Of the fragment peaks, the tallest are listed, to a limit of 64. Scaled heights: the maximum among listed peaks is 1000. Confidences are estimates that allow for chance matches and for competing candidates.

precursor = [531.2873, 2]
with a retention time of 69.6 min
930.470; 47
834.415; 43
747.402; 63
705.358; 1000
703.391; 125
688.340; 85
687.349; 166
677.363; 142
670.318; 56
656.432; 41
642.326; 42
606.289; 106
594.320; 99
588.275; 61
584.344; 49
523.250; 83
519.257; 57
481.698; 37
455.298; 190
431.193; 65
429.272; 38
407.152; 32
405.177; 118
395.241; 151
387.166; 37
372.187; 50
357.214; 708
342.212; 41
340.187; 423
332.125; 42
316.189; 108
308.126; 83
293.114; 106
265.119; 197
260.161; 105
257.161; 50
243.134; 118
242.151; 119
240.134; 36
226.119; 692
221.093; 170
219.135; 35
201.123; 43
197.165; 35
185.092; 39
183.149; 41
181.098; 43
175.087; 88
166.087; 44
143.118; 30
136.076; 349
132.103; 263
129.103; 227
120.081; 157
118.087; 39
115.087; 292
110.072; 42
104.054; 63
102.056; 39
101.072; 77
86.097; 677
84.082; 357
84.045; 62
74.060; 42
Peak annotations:
132.103: y1
260.161: y2
357.214: y3
257.161: b2
372.187: b3
519.257: b4
606.289: b5
705.358: b6
930.470: b8
242.151: y2-18
243.134: y2-17
340.187: y3-17
240.134: b2-17
588.275: b5-18
687.349: b6-18
677.363: a6
226.119: PQ internal
84.045: imm(Q-17)
84.082: imm(K-17)
86.097: imm(L/I)
101.072: imm(Q)
120.081: imm(F)
Best hit: KQDFSVPQL (very high)
Modifications: none; Protein match: Melanocyte protein PMEL (PMEL, P40967); Species: Homo sapiens; Residues whose order the peaks leave open: K1-Q2

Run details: The sample was taken from Homo sapiens. Conditions of this sample: extract: MHC class I immunoprecipitated peptides. Data were acquired on peptides that had not been treated with a protease. The mass spectrometer was orbitrap.